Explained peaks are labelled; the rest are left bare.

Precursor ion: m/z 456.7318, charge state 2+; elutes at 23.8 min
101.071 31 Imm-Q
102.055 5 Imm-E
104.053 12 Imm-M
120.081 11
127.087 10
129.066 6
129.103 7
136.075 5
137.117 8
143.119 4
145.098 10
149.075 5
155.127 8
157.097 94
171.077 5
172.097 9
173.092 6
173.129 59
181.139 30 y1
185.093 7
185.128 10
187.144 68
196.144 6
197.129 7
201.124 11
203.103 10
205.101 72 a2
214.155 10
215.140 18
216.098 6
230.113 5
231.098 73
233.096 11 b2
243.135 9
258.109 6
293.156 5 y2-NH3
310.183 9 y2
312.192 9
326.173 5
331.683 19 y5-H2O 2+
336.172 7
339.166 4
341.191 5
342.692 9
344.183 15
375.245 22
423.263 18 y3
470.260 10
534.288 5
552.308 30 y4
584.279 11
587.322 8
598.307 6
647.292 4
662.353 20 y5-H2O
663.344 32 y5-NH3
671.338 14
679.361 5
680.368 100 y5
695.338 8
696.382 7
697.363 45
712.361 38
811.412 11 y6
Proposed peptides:
- TMQEIER[+6.0201] - 99%
Molecular formula: C30[13C]6H63N11O14S
Calculated mass: 911.4478 Da
Error: +1.4 ppm
Cleavages seen: 6 of 6
Source protein: Histone-lysine N-methyltransferase SETDB1 (SETDB1, Q15047)
Stretches of unproven order: none

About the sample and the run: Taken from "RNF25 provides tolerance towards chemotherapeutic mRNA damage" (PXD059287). Biological source: Homo sapiens. The sample: strain: HAP1; material: cells; dose: 5 µM; time: 4 hours; extract: diGly (ubiquitin remnant) peptide enrichment. Digestion of the proteins employed trypsin. Mass spectrometer: Q Exactive Plus. Fragmentation method: HCD.